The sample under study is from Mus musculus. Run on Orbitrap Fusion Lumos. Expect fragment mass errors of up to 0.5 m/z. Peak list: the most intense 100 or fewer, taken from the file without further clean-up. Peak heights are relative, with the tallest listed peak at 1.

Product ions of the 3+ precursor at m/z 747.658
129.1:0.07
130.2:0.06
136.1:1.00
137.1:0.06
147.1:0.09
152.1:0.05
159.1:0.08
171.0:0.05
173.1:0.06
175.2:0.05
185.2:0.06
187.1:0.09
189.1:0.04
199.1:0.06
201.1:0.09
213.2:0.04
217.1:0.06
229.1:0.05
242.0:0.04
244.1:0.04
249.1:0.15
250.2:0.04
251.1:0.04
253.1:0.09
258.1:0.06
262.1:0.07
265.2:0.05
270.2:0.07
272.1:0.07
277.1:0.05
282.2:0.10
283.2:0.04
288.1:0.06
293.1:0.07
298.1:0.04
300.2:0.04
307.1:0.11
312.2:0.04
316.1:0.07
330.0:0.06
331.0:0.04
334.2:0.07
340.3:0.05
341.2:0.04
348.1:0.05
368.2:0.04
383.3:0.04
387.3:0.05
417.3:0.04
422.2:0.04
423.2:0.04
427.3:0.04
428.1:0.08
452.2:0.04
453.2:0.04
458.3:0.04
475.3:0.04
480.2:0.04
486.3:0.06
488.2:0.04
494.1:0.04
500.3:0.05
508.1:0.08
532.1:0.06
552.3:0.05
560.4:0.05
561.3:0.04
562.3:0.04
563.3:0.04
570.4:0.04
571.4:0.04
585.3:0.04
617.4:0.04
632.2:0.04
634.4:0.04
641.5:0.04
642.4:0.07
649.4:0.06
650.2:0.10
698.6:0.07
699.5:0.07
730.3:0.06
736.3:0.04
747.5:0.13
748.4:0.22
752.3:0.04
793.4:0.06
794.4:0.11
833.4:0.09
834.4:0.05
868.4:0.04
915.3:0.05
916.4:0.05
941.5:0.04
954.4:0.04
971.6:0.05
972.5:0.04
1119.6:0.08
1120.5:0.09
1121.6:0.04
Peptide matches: none found
Measured neutral mass: 2239.952 Da